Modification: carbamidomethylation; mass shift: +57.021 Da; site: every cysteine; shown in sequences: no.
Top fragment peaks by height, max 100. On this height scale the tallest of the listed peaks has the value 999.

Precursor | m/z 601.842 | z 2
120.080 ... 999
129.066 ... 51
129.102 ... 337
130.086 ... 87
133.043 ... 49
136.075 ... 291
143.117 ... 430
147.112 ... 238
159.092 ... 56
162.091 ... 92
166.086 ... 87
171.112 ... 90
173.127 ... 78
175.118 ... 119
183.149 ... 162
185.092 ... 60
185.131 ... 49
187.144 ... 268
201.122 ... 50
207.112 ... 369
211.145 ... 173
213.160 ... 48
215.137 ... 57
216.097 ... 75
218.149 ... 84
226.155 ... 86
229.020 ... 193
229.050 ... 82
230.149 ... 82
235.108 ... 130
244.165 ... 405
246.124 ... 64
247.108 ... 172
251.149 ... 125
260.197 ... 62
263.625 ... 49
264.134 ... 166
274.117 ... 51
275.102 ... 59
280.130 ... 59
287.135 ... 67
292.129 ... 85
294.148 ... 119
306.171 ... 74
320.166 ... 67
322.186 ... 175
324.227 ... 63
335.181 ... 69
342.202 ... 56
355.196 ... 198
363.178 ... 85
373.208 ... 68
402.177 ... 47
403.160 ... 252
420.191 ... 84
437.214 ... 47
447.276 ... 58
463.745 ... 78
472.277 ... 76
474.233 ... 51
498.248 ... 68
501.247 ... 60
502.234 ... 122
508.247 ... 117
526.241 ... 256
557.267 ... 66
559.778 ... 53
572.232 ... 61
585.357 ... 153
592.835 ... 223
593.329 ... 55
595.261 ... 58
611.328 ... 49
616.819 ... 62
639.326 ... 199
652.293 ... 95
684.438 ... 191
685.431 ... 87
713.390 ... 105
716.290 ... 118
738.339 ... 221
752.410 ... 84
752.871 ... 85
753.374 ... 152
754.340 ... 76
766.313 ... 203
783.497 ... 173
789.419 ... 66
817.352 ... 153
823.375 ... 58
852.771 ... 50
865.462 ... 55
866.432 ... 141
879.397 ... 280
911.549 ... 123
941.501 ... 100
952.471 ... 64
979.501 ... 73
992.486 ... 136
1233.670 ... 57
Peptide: QYQVVLVEPK
Estimated confidence: 99%
Next best: n/a
Calculated monoisotopic mass: 1201.6707 Da
Bond coverage: 8 of 9
Protein: 2',3'-cyclic-nucleotide 3'-phosphodiesterase (CNP, P09543)
Taxon: Homo sapiens
Order taken from the database: Q1-Y2
What each peak is: 129.102 y1-18, 130.086 y1-17, 136.075 Imm-Y, 147.112 y1, 226.155 y2-18, 244.165 y2, 264.134 a2, 274.117 b2-18, 275.102 b2-17, 292.129 b2, 342.202 int(LVE), 355.196 y3-18, 373.208 y3, 402.177 b3-18, 403.160 b3-17, 420.191 b3, 447.276 y8-18(2+), 472.277 y4, 501.247 b4-18, 502.234 b4-17, 585.357 y5, 592.835 precursor-18(2+), 593.329 precursor-17(2+), 684.438 y6, 713.390 b6-18, 783.497 y7, 911.549 y8, 941.501 b8-18

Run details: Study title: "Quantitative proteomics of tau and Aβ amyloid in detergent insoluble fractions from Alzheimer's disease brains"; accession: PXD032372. Biological source: Homo sapiens. 1% sarkosyl extraction of frontal cortex, 100,000g pellet, trypsin or Lys-N digestion, stable isotope labelled standards, label-free LC-MS/MS on Orbitrap. Conditions of this sample: material: frontal cortex; clinical group: Alzheimer's disease. Protease for the digest: trypsin. Instrument = Orbitrap Eclipse; fragmentation = HCD.